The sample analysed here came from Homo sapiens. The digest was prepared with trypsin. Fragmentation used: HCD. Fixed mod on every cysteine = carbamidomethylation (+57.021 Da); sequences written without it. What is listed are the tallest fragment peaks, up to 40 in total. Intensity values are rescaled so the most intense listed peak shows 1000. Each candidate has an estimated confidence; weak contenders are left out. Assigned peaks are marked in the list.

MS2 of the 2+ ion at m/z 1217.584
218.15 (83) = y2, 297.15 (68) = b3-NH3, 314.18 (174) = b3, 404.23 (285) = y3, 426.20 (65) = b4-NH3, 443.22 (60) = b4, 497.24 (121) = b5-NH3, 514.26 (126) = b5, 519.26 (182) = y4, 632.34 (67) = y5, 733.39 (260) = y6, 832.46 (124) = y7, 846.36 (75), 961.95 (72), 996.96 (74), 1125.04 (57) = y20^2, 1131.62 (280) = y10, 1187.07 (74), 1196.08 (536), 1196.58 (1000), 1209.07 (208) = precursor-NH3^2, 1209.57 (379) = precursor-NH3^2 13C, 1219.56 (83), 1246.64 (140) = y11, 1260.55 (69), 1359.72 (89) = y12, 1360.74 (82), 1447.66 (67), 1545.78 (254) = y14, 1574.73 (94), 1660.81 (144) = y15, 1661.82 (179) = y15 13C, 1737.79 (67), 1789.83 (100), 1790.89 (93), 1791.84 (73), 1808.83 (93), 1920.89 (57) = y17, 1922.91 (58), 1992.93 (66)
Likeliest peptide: [+43.0058]-AAKEAMEDGEIDGNKVTLDWAK
Probability correct: 99%
PTMs: carbamylation on the N-terminus | Intensity explained: 55% | From protein: Nucleolin (NCL, P19338) | Location: 625-646 | Order not shown by the fragments: A1-A2, M6-E7, G9-E10, G13-K15, A21-K22